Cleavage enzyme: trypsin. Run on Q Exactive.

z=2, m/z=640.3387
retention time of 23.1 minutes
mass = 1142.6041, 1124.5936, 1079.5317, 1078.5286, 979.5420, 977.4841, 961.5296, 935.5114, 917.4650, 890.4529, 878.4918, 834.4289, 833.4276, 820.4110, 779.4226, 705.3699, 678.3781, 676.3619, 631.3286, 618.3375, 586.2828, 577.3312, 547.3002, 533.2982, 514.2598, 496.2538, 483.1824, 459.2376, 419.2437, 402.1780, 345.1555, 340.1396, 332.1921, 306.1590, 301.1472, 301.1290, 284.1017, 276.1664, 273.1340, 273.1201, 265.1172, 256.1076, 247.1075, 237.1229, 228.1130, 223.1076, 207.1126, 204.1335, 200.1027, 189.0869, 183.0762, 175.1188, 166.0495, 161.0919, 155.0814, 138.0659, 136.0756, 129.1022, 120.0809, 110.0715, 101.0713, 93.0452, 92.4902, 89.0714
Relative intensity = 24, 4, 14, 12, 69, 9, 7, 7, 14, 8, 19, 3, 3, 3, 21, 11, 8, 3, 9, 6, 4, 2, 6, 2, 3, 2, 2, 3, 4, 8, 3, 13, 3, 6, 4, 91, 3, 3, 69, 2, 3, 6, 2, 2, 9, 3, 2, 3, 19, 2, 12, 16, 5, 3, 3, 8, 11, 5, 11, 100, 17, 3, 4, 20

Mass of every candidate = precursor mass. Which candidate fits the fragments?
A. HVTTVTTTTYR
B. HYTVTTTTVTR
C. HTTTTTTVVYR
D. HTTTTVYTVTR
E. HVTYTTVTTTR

Option B, HYTVTTTTVTR. Matched b and y ions: 2 for A, 10 for B, 2 for C, 3 for D and 6 for E.

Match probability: 99%
Peak identities: 175.1188 -> y1 | 276.1664 -> y2 | 577.3312 -> y5 | 678.3781 -> y6 | 779.4226 -> y7 | 878.4918 -> y8 | 979.5420 -> y9 | 1142.6041 -> y10 | 301.1290 -> b2 | 402.1780 -> b3 | 961.5296 -> y9-H2O | 1124.5936 -> y10-H2O | 273.1340 -> a2 | 631.3286 -> parent-H2O²⁺ | 237.1229 -> internal YT-CO | 247.1075 -> internal YT-H2O | 265.1172 -> internal YT | 110.0715 -> imm H | 136.0756 -> imm Y
Apparently also in the isolation window: AQTSGQSAQIMR, charge 2, m/z 639.32; its peaks: 200.1027 -> b2 | 306.1590 -> y2 | 419.2437 -> y3 | 547.3002 -> y4 | 618.3375 -> y5 | 705.3699 -> y6 | 833.4276 -> y7 | 890.4529 -> y8 | 977.4841 -> y9 | 1078.5286 -> y10